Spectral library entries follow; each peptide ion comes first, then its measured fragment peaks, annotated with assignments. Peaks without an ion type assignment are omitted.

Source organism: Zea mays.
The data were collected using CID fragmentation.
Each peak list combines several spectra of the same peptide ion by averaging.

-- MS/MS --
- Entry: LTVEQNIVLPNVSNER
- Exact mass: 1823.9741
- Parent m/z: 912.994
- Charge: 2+
|| idx || mass || I || label ||
|| 1 || 296.190 || 8 || b(3)-18 ||
|| 2 || 443.244 || 9 || b(4) ||
|| 3 || 505.229 || 12 || y(4) ||
|| 4 || 571.298 || 10 || b(5) ||
|| 5 || 604.299 || 4 || y(5) ||
|| 6 || 667.333 || 6 || b(6)-18 ||
|| 7 || 668.317 || 11 || b(6)-17 ||
|| 8 || 683.356 || 5 || y(12)-17^2 ||
|| 9 || 685.344 || 20 || b(6) ||
|| 10 || 686.336 || 7 || b(6) iso1 ||
|| 11 || 770.432 || 7 || a(7) ||
|| 12 || 780.414 || 11 || b(7)-18 ||
|| 13 || 781.398 || 13 || b(7)-17 ||
|| 14 || 798.365 || 4 || y(7)-17 ||
|| 15 || 798.425 || 28 || b(7) ||
|| 16 || 815.390 || 100 || y(7) ||
|| 17 || 879.484 || 9 || b(8)-18 ||
|| 18 || 897.492 || 23 || b(8) ||
|| 19 || 928.472 || 50 || y(8) ||
|| 20 || 992.568 || 10 || b(9)-18 ||
|| 21 || 993.552 || 7 || b(9)-17 ||
|| 22 || 1010.575 || 18 || b(9) ||
|| 23 || 1027.540 || 44 || y(9) ||
|| 24 || 1140.631 || 6 || y(10) ||
|| 25 || 1141.624 || 8 || y(10) iso1 ||
|| 26 || 1254.663 || 8 || y(11) ||
Estimated probability: 0.99

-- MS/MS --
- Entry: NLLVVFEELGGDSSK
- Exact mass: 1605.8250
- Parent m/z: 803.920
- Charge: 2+
|| idx || mass || I || label ||
|| 1 || 341.213 || 78 || b(3) ||
|| 2 || 440.279 || 100 || b(4) ||
|| 3 || 539.345 || 38 || b(5) ||
|| 4 || 550.237 || 47 || y(6) ||
|| 5 || 551.247 || 25 || y(6) iso1 ||
|| 6 || 663.330 || 23 || y(7) ||
|| 7 || 792.363 || 30 || y(8) ||
|| 8 || 794.903 || 30 || precursor-18^2 ||
|| 9 || 921.414 || 59 || y(9) ||
|| 10 || 1068.466 || 83 || y(10) ||
|| 11 || 1167.539 || 64 || y(11) ||
|| 12 || 1266.600 || 46 || y(12) ||
|| 13 || 1379.687 || 20 || y(13) ||
Estimated probability: 0.99

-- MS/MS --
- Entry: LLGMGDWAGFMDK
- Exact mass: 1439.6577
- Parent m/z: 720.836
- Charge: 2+
|| idx || mass || I || label ||
|| 1 || 199.177 || 16 || a(2) ||
|| 2 || 227.171 || 12 || b(2) ||
|| 3 || 284.191 || 31 || b(3) ||
|| 4 || 361.112 || 6 || int. GMGD ||
|| 5 || 393.174 || 14 || y(3) ||
|| 6 || 540.238 || 13 || y(4) ||
|| 7 || 579.235 || 7 || y(10)^2 ||
|| 8 || 597.261 || 49 || y(5) ||
|| 9 || 607.744 || 11 || y(11)^2 ||
|| 10 || 664.284 || 24 || y(12)^2 ||
|| 11 || 668.297 || 44 || y(6) ||
|| 12 || 711.821 || 11 || precursor-18^2 ||
|| 13 || 854.374 || 36 || y(7) ||
|| 14 || 969.401 || 23 || y(8) ||
|| 15 || 1026.421 || 86 || y(9) ||
|| 16 || 1157.460 || 18 || y(10) ||
|| 17 || 1214.481 || 100 || y(11) ||
|| 18 || 1327.572 || 10 || y(12) ||
Estimated probability: 0.99

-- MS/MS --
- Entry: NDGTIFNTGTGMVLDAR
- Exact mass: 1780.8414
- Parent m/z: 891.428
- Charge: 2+
|| idx || mass || I || label ||
|| 1 || 230.073 || 15 || b(2) ||
|| 2 || 246.151 || 20 || y(2) ||
|| 3 || 360.145 || 12 || a(4) ||
|| 4 || 361.176 || 28 || y(3) ||
|| 5 || 370.129 || 62 || b(4)-18 ||
|| 6 || 388.140 || 88 || b(4) ||
|| 7 || 473.228 || 17 || a(5) ||
|| 8 || 474.260 || 43 || y(4) ||
|| 9 || 483.212 || 85 || b(5)-18 ||
|| 10 || 501.223 || 48 || b(5) ||
|| 11 || 573.327 || 33 || y(5) ||
|| 12 || 620.294 || 17 || a(6) ||
|| 13 || 630.279 || 24 || b(6)-18 ||
|| 14 || 631.265 || 28 || b(6)-17 ||
|| 15 || 648.289 || 42 || b(6) ||
|| 16 || 704.366 || 16 || y(6) ||
|| 17 || 745.308 || 18 || b(7)-17 ||
|| 18 || 761.387 || 54 || y(7) ||
|| 19 || 762.333 || 26 || b(7) ||
|| 20 || 776.883 || 16 || y(15)^2 ||
|| 21 || 845.368 || 16 || b(8)-18 ||
|| 22 || 846.355 || 21 || b(8)-17 ||
|| 23 || 862.434 || 32 || y(8) ||
|| 24 || 863.378 || 30 || b(8) ||
|| 25 || 882.412 || 54 || precursor-18^2 ||
|| 26 || 882.909 || 80 || precursor-17^2 ||
|| 27 || 919.454 || 100 || y(9) ||
|| 28 || 1020.502 || 65 || y(10) ||
|| 29 || 1021.447 || 14 || b(10) ||
|| 30 || 1134.542 || 74 || y(11) ||
|| 31 || 1264.590 || 15 || y(12)-17 ||
|| 32 || 1281.610 || 73 || y(12) ||
|| 33 || 1394.695 || 16 || y(13) ||
Estimated probability: 0.99